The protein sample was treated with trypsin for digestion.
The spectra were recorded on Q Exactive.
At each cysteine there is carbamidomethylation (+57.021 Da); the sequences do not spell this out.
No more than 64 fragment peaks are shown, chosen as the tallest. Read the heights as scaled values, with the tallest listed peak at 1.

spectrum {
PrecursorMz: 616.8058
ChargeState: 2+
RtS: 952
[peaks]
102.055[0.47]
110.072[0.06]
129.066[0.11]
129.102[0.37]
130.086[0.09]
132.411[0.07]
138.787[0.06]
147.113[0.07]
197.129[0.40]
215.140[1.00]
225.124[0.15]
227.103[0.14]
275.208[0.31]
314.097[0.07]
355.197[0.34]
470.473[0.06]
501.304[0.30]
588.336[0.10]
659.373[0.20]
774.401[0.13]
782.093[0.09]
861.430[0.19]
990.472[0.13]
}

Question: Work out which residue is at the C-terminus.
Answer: Lysine (K).

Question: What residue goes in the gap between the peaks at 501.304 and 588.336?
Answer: The spacing comes out at 87.032. That corresponds to serine (S), residue mass 87.032.

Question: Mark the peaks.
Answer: 102.055 is a1, 129.102 is y1-H2O, 130.086 is y1-NH3, 147.113 is y1, 215.140 is a2, 225.124 is b2-H2O, 227.103 is internal PE, 275.208 is y2, 355.197 is internal PEK, 501.304 is y4, 588.336 is y5, 659.373 is y6, 774.401 is y7, 861.430 is y8, 990.472 is y9

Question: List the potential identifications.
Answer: EIESDASPEKK, 99%